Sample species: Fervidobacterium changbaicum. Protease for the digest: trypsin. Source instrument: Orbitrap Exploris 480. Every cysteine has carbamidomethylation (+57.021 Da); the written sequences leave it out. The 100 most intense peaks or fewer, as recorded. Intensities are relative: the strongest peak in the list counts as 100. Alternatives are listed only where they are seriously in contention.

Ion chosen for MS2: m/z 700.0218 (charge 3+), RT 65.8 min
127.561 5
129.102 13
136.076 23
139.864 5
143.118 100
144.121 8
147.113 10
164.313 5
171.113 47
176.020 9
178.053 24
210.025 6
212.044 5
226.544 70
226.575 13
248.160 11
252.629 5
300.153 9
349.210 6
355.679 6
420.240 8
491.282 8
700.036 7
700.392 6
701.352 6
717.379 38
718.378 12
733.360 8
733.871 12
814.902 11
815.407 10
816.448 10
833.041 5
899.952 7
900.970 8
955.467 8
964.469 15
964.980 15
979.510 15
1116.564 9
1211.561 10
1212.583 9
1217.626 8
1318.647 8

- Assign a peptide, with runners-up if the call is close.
  AVEGLYFTTHYVPEAATTK (99%)

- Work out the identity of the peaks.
  129.10 (y1-H2O), 136.08 (immonium Y), 143.12 (a2), 144.12 (a2 13C), 147.11 (y1), 171.11 (b2), 248.16 (y2), 300.15 (b3), 349.21 (y3), 420.24 (y4), 491.28 (y5), 717.38 (y7), 718.38 (y7 13C), 733.36 (y13++), 814.90 (y14++), 815.41 (y14++ 13C), 816.45 (y8), 899.95 (y16++), 955.47 (y17-H2O++), 964.47 (y17++), 979.51 (y9), 1116.56 (y10), 1217.63 (y11), 1318.65 (y12)

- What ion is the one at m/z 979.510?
  Ion y9 is the peak at m/z 979.510: the last 9 residues (YVPEAATTK), charge 1+.

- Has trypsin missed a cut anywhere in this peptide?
  None.